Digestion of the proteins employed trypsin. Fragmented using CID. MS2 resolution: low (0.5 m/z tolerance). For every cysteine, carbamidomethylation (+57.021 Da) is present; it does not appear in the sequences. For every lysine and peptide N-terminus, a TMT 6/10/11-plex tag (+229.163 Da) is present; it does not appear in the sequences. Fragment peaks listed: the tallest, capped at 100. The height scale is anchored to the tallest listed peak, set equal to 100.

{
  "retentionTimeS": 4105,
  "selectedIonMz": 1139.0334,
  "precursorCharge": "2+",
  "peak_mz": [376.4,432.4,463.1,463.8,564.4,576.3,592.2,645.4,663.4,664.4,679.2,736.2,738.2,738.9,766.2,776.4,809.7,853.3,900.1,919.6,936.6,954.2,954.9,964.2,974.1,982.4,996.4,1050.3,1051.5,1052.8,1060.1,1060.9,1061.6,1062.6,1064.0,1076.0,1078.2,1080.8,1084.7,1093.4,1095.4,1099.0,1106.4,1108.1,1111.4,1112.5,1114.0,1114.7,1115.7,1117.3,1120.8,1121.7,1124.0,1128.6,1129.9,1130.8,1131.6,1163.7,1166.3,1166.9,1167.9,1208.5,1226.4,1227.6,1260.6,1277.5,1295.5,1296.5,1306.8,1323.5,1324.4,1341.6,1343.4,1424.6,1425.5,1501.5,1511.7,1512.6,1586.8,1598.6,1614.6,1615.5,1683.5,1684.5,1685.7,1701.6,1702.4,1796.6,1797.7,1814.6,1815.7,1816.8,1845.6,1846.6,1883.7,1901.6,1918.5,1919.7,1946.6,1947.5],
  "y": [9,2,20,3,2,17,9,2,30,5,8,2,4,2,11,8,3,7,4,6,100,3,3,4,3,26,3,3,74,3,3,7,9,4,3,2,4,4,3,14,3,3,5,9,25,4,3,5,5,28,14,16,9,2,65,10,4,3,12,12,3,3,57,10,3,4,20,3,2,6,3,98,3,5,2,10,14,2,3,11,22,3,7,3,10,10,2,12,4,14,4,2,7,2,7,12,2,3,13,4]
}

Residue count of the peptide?
Peptide length = 16 residues.

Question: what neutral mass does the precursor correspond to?
A neutral mass of 2276.052 Da follows from (m/z − 1.00728) × 2.

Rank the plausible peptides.
1) TTCSSSEEDDCISLSK | 0.99

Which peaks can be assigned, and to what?
463.1: y(2), 564.4: a(3), 576.3: y(3), 592.2: b(3), 645.4: y(4)-H2O, 663.4: y(4), 664.4: y(4) isotope, 679.2: b(4), 738.2: a(5), 766.2: b(5), 776.4: y(5), 853.3: b(6), 936.6: y(6), 982.4: b(7), 1051.5: y(7), 1093.4: b(8)-H2O, 1111.4: b(8), 1112.5: b(8) isotope, 1129.9: parent-H2O 2+, 1208.5: b(9)-H2O, 1226.4: b(9), 1227.6: b(9) isotope, 1277.5: y(9)-H2O, 1295.5: y(9), 1296.5: y(9) isotope, 1323.5: b(10)-H2O, 1324.4: b(10)-H2O isotope, 1341.6: b(10), 1424.6: y(10), 1425.5: y(10) isotope, 1501.5: b(11), 1511.7: y(11), 1512.6: y(11) isotope, 1598.6: y(12), 1614.6: b(12), 1615.5: b(12) isotope, 1683.5: b(13)-H2O, 1684.5: b(13)-H2O isotope, 1685.7: y(13), 1701.6: b(13), 1702.4: b(13) isotope, 1796.6: b(14)-H2O, 1797.7: b(14)-H2O isotope, 1814.6: b(14), 1815.7: b(14) isotope, 1883.7: b(15)-H2O, 1901.6: b(15), 1946.6: y(15), 1947.5: y(15) isotope

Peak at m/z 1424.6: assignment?
The ion observed at m/z 1424.6 is y(10). It represents the last 10 residues (EEDDCISLSK), charge 1+.

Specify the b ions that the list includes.
b3, b4, b5, b6, b7, b8, b9, b10, b11, b12, b13, b14 and b15.

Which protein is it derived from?
Mitochondrial fission regulator 1-like (Mtfr1l, Q9CWE0), residues 217 to 232.